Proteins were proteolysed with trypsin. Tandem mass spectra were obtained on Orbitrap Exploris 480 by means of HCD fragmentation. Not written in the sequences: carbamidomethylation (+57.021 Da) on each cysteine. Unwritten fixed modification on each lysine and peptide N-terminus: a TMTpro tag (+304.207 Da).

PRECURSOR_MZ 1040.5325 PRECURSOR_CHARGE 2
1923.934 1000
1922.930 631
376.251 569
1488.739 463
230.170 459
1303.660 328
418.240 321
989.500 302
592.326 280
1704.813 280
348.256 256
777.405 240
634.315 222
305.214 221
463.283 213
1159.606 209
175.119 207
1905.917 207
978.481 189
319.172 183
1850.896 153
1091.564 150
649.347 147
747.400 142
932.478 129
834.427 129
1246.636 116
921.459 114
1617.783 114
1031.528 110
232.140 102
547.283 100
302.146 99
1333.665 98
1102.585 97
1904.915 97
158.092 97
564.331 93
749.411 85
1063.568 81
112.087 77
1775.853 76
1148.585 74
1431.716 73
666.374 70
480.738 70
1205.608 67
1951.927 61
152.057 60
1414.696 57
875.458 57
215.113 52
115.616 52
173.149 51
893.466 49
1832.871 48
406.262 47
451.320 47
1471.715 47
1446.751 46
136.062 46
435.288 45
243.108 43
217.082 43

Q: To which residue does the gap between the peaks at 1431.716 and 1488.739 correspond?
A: The gap amounts to 57.023; the matching residue is glycine (G) at residue mass 57.021.

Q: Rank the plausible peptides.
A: ASEGQGSGLGGQLSEVSGR
Confidence: secure
Close rivals: -

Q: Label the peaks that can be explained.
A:
376.251  b1
1488.739  y16
1303.660  y14
418.240  y4
989.500  y10
592.326  b3
1704.813  y18
348.256  a1
777.405  b5
634.315  y6
305.214  whole tag
463.283  b2
1159.606  y12
175.119  y1
978.481  b8
319.172  y3
1091.564  b9
649.347  b4
747.400  y7
932.478  y9
834.427  b6
1246.636  y13
921.459  b7
1617.783  y17
1031.528  precursor-18(2+)
232.140  y2
547.283  y5
302.146  y3-17
1333.665  b12
1102.585  y11
158.092  y1-17
564.331  a3
749.411  a5
1063.568  a9
112.087  imm. R-17
1148.585  b10
1431.716  y15
1205.608  b11
1414.696  y15-17
875.458  y8
215.113  y2-17
893.466  a7
1471.715  y16-17
1446.751  b13
435.288  a2
243.108  int GQG
217.082  int SE

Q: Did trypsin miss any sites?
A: It has none.

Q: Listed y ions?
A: y1, y2, y3, y4, y5, y6, y7, y8, y9, y10, y11, y12, y13, y14, y15, y16, y17 and y18.

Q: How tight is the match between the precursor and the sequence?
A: Calculated m/z 1040.5331 implies an error of -0.6 ppm.

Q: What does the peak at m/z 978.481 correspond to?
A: The signal at m/z 978.481 is annotated b8: the first 8 residues (ASEGQGSG), charge 1+.